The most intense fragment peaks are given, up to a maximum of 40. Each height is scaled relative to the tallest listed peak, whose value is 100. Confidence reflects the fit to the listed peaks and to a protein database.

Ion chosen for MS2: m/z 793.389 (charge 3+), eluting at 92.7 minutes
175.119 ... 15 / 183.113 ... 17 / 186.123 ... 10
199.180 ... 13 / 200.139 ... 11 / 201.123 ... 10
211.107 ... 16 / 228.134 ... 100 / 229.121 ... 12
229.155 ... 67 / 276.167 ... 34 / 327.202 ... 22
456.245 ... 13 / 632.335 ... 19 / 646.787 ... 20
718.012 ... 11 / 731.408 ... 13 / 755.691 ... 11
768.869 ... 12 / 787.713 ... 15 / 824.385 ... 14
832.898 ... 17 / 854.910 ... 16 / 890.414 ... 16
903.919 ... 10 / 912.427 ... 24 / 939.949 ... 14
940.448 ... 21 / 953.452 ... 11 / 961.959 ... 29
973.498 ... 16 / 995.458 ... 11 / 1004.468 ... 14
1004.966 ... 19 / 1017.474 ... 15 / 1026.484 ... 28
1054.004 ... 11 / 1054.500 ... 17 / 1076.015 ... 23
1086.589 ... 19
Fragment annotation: y1 (175.119), int TV-18 (183.113), a2 (200.139), int TV (201.123), b2-17 (211.107), b2 (228.134), y2 (276.167), b3 (327.202), b4 (456.245), y5 (632.335), y6 (731.408), y20^3+ (755.691), y13^2+ (768.869), p-17^3+ (787.713), y15^2+ (854.910), y16-17^2+ (903.919), y16^2+ (912.427), y17-17^2+ (953.452), y17^2+ (961.959), y8 (973.498), y18-18^2+ (1017.474), y18^2+ (1026.484), y19^2+ (1076.015), y9 (1086.589)
Interpretation: LNVEVDTAPTVDLNQVLNETR and a calcium ion in place of two protons (+37.947 Da), position not fixed by the fragments (highly likely)
Protein: Keratin, type I cuticular Ha4 (KRT34, O76011); Protein positions: 209-229; Taxon: Homo sapiens; Observed mass: 2377.145 Da

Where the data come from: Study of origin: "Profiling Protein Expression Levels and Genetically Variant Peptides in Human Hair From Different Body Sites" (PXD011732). Source species: Homo sapiens. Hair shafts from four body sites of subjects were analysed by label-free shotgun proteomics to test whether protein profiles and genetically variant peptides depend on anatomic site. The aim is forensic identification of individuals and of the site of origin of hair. Proteins were subjected to digestion with trypsin. Precursors were fragmented using HCD; instrument: Q Exactive.